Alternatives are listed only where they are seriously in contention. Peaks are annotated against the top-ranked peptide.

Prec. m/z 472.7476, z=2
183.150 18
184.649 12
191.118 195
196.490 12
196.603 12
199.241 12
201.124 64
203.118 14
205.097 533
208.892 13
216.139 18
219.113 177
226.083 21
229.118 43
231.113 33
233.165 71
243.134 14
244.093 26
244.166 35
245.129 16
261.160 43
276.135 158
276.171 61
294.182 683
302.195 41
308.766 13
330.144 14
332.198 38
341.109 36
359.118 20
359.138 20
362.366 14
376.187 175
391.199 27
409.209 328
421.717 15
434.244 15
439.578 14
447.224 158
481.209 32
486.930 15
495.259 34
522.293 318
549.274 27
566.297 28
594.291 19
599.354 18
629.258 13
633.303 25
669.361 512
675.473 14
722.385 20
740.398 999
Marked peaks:
191.118 → FA-CO internal
201.124 → ID-CO internal
205.097 → b2
219.113 → FA internal
229.118 → ID internal
233.165 → FI-CO internal
261.160 → FI internal
276.135 → b3
276.171 → y2-H2O
294.182 → y2
332.198 → AFI internal
376.187 → FID internal
391.199 → y3-H2O
409.209 → y3
447.224 → AFID internal
522.293 → y4
633.303 → b6-H2O
669.361 → y5
722.385 → y6-H2O
740.398 → y6
Rank 1: GFAFIDFK
Match confidence: 0.99
Molecular formula: C48H65N9O11
Monoisotopic mass: 943.4804 Da
Bonds covered: 5 of 7
Protein: Nucleolar protein 13 (NOP13, P53883)
Taxon: Saccharomyces cerevisiae

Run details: The origin of the sample is Saccharomyces cerevisiae. Protein digestion was performed with trypsin. Instrument | Orbitrap Fusion Lumos. Where isotope peaks gave a fragment's charge, it was converted to its singly charged m/z.